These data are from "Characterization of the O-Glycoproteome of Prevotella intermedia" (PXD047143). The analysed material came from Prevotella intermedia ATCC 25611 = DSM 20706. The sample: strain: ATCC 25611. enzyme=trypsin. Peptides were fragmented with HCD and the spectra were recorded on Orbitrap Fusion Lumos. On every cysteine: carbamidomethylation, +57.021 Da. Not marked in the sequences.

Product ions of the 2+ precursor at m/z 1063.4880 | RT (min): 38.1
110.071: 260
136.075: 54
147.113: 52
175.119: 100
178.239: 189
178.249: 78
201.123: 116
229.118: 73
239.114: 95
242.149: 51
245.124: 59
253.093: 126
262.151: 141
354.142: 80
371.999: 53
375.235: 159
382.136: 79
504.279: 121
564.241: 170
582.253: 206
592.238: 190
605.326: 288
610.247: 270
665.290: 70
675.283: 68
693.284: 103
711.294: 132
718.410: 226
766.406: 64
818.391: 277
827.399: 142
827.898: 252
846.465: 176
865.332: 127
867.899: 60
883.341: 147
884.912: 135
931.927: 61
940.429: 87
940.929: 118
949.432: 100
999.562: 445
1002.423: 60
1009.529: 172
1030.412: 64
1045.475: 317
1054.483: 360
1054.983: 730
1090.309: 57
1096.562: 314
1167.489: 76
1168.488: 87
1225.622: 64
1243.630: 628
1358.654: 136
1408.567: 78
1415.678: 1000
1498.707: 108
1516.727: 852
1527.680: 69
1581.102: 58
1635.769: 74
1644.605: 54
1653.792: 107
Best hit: EVEN[Deamidated]HTGDFSYQITEISR (high, 99%)
Modified residues: deamidation on N4
Molecular formula: C91H136N24O35
Calculated monoisotopic mass: 2124.9600 Da
Error: +0.7 ppm
Intensity explained: 82%
Cleavages seen: 16 of 17
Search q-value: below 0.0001
Residues whose order the peaks leave open: E1-V2
Peak identities: 175.119 is y1 | 262.151 is y2 | 375.235 is y3 | 504.279 is y4 | 605.326 is y5 | 718.410 is y6 | 846.465 is y7 | 1009.529 is y8 | 1096.562 is y9 | 1243.630 is y10 | 1358.654 is y11 | 1415.678 is y12 | 1516.727 is y13 | 1653.792 is y14 | 827.399 is y14(2+) | 884.912 is y15(2+) | 949.432 is y16(2+) | 229.118 is b2 | 610.247 is b5 | 711.294 is b6 | 883.341 is b8 | 1030.412 is b9 | 1408.567 is b12 | 245.124 is y2-NH3 | 1225.622 is y10-H2O | 1498.707 is y13-H2O | 1635.769 is y14-H2O | 818.391 is y14-H2O(2+) | 940.429 is y16-H2O(2+) | 592.238 is b5-H2O | 693.284 is b6-H2O | 865.332 is b8-H2O | 201.123 is a2 | 582.253 is a5 | 1002.423 is a9 | 1054.483 is precursor-H2O(2+) | 1054.983 is precursor-NH3(2+) | 239.114 is int. HT | 242.149 is int. QI | 253.093 is int. N[Deamidated]H | 354.142 is int. N[Deamidated]HT | 382.136 is int. EN[Deamidated]H | 110.071 is H immonium | 136.075 is Y immonium | 827.898 is y14(2+)+i | 940.929 is y16-H2O(2+)+i